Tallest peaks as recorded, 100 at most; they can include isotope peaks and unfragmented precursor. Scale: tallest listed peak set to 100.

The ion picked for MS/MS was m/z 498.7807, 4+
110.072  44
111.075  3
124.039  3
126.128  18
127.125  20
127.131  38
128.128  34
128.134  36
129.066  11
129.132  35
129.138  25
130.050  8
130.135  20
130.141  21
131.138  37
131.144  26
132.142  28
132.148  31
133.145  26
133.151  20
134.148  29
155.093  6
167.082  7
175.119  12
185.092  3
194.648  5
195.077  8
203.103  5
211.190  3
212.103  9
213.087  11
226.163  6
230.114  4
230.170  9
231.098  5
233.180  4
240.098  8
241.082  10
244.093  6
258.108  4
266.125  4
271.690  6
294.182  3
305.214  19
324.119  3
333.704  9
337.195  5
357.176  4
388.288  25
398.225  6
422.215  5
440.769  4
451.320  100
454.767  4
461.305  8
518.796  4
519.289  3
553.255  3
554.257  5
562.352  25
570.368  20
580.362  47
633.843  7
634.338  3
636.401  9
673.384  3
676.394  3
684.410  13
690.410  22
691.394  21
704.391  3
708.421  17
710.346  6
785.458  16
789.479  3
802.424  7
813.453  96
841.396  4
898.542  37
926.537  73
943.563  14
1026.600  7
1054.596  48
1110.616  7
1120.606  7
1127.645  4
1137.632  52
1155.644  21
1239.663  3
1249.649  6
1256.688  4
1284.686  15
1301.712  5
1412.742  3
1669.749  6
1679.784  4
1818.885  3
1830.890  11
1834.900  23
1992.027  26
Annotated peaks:
451.320: y1 +K[TMTpro]
226.163: y1^2+
580.362: y2 +E
708.421: y3 +Q
570.368: b2 +HK[TMTpro]
684.410: b3 +N
813.453: b4 +E
926.537: b5 +I
1054.596: b6 +Q
1155.644: b7 +T
1284.686: b8 +E
1412.742: b9 +Q
562.352: y2-18
690.410: y3-18
691.394: y3-17
333.704: b3-18^2+
398.225: b4-18^2+
454.767: b5-18^2+
518.796: b6-18^2+
519.289: b6-17^2+
1137.632: b7-18
633.843: b8-18^2+
785.458: a4
898.542: a5
1026.600: a6
1127.645: a7
1256.688: a8
203.103: TE-28 internal
212.103: QT-18 internal
213.087: TE-18 internal
230.114: QT internal
231.098: TE internal
240.098: EQ-18 internal
244.093: NE internal
258.108: EQ internal
357.176: NEI internal
676.394: K[TMTpro]NE internal
789.479: K[TMTpro]NEI internal
110.072: immonium H
305.214: whole tag
126.128: reporter ion
127.125: reporter ion
127.131: reporter ion
128.128: reporter ion
128.134: reporter ion
129.132: reporter ion
129.138: reporter ion
130.135: reporter ion
130.141: reporter ion
131.138: reporter ion
131.144: reporter ion
132.142: reporter ion
132.148: reporter ion
133.145: reporter ion
133.151: reporter ion
134.148: reporter ion
111.075: immonium H iso1
634.338: b8-18^2+ iso1
Potential peptides:
1. HK[TMTpro]NEIQTEQEK[TMTpro], confident, 99%
Modified residues: a TMTpro tag on K2 and a TMTpro tag on K11; Molecular formula: C73[13C]14H144N20[15N]4O28; Monoisotopic mass: 1991.0933 Da; Error: +0.2 ppm; Intensity explained: 81%; Cleavages seen: 9 of 10; Neutral mass: 1991.094 Da; Residues whose order the peaks leave open: H1-K2

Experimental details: Species of origin: Python bivittatus. Sample conditions: material: heart ventricle tissue; mixed: pooled feeding timepoints (TMT multiplex). enzyme=trypsin. Recorded on Q Exactive HF-X. Note that fragments of known charge are reported as if singly charged.